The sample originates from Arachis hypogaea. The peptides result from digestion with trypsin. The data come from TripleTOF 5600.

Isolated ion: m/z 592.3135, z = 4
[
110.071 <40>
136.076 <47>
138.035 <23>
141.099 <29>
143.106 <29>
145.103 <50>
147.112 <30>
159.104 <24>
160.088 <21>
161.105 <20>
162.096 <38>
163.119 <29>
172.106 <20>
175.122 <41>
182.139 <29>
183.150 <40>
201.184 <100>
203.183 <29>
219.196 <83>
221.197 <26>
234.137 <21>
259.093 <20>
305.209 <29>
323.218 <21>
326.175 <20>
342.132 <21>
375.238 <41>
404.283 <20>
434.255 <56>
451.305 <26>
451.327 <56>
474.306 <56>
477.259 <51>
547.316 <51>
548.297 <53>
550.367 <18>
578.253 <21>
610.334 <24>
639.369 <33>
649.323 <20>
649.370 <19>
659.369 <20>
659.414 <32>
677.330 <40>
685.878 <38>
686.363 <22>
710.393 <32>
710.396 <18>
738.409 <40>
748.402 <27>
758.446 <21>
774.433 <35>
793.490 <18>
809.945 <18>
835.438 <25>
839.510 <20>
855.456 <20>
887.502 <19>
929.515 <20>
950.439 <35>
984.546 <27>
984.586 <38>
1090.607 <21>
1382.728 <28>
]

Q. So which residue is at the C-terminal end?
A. Arginine (R)

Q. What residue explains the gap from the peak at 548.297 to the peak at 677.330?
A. Observed difference: 129.033. Matching residue: glutamate (E). Residue mass: 129.043.

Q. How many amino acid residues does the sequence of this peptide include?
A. Peptide length = 17 residues.

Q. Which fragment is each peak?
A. 175.12: y1; 375.24: y3; 434.26: b1; 474.31: y4; 548.30: b3; 677.33: b4; 809.95: y12++; 887.50: y8; 929.52: y15-H2O++; 950.44: b7; 984.55: y9; 1382.73: b8

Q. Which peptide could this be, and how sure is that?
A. {"(+304.21)-EGGEASDK(+304.21)PIDNAVLSR": "confident, 99%"}

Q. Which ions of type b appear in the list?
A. b1, b3, b4, b7 and b8.

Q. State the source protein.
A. non-specific serine/threonine protein kinase (Ahy_B06g079794, A0A444YG60), residues 528 to 544 (not unique: other genes encoding it, 1).